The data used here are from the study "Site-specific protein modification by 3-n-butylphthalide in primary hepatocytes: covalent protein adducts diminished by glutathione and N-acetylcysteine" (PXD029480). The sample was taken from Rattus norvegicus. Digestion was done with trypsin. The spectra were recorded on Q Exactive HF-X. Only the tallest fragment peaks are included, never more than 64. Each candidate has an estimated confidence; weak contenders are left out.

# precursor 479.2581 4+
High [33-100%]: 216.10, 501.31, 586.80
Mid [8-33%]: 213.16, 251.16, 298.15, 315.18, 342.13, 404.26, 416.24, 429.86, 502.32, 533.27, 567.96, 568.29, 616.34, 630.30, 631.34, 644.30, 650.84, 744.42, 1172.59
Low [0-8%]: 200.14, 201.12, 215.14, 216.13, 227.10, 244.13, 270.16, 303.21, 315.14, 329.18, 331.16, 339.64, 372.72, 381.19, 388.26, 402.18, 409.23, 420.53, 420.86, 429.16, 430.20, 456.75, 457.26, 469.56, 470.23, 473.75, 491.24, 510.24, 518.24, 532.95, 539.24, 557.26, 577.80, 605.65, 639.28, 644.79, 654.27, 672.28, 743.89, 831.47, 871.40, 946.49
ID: VLSQWKPEDSKDPTKR [very high]
Calculated mass: 1913.0007 Da; Share of listed intensity explained: 58%; Bonds covered: 12 of 15; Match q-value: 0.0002; Source protein: Kynurenine/alpha-aminoadipate aminotransferase, mitochondrial (Aadat, Q64602); Protein's organism: Rattus norvegicus; Neutral mass: 1913.003 Da; Order taken from the database: S3-Q4, P7-E8, K15-R16
Peak identities:
b2	213.16
int PE	227.10
int KD	244.13
y4++	251.16
y2	303.21
int WK	315.18
int LSQ	329.18
int DSK	331.16
int PED	342.13
y6++	372.72
y3	404.26
y7++	416.24
int PEDS	429.16
y8++	473.75
y4	501.31
b9-H2O++	533.27
y14+++	567.96
y14+++ iso1	568.29
y10-H2O++	577.80
y10++	586.80
y15+++	605.65
y5	616.34
y11++	650.84
int PEDSKD	672.28
y12++	743.89
y7	831.47
y8	946.49
y10	1172.59